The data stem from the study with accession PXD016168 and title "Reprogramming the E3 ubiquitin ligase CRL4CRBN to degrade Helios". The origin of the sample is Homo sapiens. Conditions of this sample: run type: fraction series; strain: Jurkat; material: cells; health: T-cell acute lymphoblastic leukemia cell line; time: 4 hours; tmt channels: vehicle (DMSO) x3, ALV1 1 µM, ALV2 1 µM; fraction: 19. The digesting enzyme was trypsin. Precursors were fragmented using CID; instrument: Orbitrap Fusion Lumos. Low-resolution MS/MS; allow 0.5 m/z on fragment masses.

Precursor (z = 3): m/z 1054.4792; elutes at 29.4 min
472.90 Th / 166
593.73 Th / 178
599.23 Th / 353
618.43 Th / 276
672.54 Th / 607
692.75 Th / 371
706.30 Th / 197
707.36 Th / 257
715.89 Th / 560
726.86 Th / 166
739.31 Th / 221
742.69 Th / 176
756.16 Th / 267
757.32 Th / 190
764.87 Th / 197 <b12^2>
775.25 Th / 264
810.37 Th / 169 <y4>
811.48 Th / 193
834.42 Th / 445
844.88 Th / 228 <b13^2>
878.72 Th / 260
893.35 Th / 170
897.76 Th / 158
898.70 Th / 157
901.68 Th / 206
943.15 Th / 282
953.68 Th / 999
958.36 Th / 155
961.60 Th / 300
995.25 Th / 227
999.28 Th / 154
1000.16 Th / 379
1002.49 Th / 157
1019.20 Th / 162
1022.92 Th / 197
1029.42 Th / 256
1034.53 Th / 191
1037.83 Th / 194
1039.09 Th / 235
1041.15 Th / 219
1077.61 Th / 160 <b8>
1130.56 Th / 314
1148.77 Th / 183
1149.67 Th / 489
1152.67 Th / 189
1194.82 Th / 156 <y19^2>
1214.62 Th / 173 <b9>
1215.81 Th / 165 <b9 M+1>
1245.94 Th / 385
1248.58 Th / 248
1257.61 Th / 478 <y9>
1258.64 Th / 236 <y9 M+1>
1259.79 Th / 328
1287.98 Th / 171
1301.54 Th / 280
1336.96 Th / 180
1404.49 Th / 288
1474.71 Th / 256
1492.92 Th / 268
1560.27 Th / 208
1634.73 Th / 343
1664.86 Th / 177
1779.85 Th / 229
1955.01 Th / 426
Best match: (+229.16)-SNLETESSHQSVC(+57.02)TDTSATSC(+57.02)NC(+57.02)K(+229.16) (0.90)
Calculated mass: 3160.4113 Da
Cleavages seen: 7 of 23
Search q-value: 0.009
Measured neutral mass: 3160.416 Da
Stretches of unproven order: S1-T5, E6-S8, Q10-V12, T14-D15, T16-S20, C21-K24